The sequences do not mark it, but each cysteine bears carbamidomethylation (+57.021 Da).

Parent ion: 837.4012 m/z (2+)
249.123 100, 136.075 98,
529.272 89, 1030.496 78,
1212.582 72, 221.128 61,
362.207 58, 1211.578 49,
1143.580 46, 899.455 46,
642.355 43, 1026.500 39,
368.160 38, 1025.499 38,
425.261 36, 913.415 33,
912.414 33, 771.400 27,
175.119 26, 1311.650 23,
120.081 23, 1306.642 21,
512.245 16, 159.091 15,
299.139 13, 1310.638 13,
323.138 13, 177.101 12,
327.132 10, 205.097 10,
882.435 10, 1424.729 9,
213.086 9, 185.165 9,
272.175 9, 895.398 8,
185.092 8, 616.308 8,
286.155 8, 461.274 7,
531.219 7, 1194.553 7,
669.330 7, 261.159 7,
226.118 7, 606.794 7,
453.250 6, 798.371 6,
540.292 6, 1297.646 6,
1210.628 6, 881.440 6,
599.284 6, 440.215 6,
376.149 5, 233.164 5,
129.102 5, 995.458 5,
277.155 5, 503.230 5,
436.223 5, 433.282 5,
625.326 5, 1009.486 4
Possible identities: {"GFYYLMQELPQER": 0.99}
Mods: none
Molecular formula: C77H112N18O22S
Theoretical neutral mass: 1672.7919 Da
Error: -2.4 ppm
Matched intensity: 46%
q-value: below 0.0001
Source protein: Long-chain specific acyl-CoA dehydrogenase, mitochondrial (Acadl, P51174)
Position in protein: 280-292
Species: Mus musculus
Measured neutral mass: 1672.788 Da
Order taken from the database: G1-F2, P10-E12
What each peak is:
y1: 175.12
y4: 529.27
y5: 642.36
y6: 771.40
y7: 899.46
y8: 1030.50
y9: 1143.58
y10: 1306.64
b2: 205.10
b3: 368.16
b4: 531.22
y4-NH3: 512.25
y5-NH3: 625.33
y7-H2O: 881.44
y7-NH3: 882.44
a2: 177.10
a4: 503.23
internal PQ: 226.12
internal YL: 277.16
internal YY-CO: 299.14
internal YY: 327.13
internal YYL: 440.22
Imm-F: 120.08
Imm-Y: 136.08
Another precursor seems to contribute: TFLVWINEEDHLR, charge 2, m/z 836.43; its peaks: b2 249.12, b3 362.21, y3 425.26, b4 461.27, y5 669.33, y6 798.37, y7 912.41, y8 1025.50, y9 1211.58, y10 1310.64

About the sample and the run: Species: Mus musculus. Sample conditions: genotype: wild type. Protease: trypsin. The instrument was Q Exactive Plus, and the fragmentation method was HCD.